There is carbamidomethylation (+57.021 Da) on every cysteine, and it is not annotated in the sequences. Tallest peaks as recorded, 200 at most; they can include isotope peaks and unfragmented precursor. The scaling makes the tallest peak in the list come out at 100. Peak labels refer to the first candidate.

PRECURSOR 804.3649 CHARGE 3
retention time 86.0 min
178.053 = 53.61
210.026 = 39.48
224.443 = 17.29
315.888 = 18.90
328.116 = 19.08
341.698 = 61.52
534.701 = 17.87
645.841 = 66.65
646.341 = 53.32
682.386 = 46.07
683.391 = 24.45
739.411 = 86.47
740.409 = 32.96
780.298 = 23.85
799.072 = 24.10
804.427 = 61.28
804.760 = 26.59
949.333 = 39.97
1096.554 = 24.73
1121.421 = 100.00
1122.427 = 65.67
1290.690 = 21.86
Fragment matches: 341.698 -> y6++, 645.841 -> y12++, 646.341 -> y12++ isotope, 682.386 -> y6+, 683.391 -> y6+ isotope, 739.411 -> y7+, 740.409 -> y7+ isotope, 780.298 -> b14++, 1096.554 -> y10+, 1121.421 -> b10+, 1122.427 -> b10+ isotope, 1290.690 -> y12+
Rank 1: TAGEDCRSEDPPDELGPPLAER
How sure: 60%
Observed mass: 2410.073 Da

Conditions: The study's record names Homo sapiens and Mus musculus. The digesting enzyme was trypsin. Data were collected on Q Exactive.